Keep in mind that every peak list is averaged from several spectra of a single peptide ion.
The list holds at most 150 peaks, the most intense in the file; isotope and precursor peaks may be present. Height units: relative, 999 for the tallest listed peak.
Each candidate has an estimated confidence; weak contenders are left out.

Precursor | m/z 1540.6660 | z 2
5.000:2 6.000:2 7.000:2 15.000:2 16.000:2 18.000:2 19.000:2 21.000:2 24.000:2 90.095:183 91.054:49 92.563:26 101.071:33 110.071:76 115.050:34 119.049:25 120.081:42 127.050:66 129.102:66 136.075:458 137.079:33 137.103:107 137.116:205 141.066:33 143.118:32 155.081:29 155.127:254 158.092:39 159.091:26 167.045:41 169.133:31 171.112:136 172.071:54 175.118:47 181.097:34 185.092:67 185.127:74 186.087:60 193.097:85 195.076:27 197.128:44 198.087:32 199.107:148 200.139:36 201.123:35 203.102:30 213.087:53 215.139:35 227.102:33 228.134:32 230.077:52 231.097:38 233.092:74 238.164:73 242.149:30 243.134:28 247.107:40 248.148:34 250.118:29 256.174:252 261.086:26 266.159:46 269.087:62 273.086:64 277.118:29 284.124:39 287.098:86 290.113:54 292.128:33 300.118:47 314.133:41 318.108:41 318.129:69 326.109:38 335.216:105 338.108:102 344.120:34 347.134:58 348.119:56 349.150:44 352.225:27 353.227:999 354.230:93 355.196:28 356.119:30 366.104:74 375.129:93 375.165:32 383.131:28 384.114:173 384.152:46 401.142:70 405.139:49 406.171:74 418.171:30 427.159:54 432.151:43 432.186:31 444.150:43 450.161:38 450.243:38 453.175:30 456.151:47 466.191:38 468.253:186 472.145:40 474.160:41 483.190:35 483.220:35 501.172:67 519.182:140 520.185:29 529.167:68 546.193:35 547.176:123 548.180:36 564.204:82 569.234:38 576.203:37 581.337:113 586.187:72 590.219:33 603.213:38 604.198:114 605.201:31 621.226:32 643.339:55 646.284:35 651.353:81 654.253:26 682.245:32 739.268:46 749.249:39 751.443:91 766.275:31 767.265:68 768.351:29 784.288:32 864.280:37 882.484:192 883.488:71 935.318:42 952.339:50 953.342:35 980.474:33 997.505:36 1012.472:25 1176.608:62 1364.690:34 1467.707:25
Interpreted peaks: 115.050 -> b2 +GG, 230.077 -> b3 +D, 287.098 -> b4 +G, 401.142 -> b5 +N, 564.204 -> b6 +Y, 621.226 -> b7 +G, 784.288 -> b8 +Y, 129.102 -> y1-H2O, 269.087 -> b4-H2O, 383.131 -> b5-H2O, 384.114 -> b5-NH3, 546.193 -> b6-H2O, 547.176 -> b6-NH3, 603.213 -> b7-H2O, 604.198 -> b7-NH3, 766.275 -> b8-H2O, 767.265 -> b8-NH3, 952.339 -> b10-NH3, 136.075 -> imm(Y), 137.079 -> imm(Y) isotope, 548.180 -> b6-NH3 isotope, 605.201 -> b7-NH3 isotope, 953.342 -> b10-NH3 isotope
Assignment: GGDGNYGYNAATEEYGNM(+57.02)IDM(+57.02)GILDPTK
Confidence: tentative

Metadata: The sample material stems from Escherichia coli. The peptide ions were fragmented by HCD.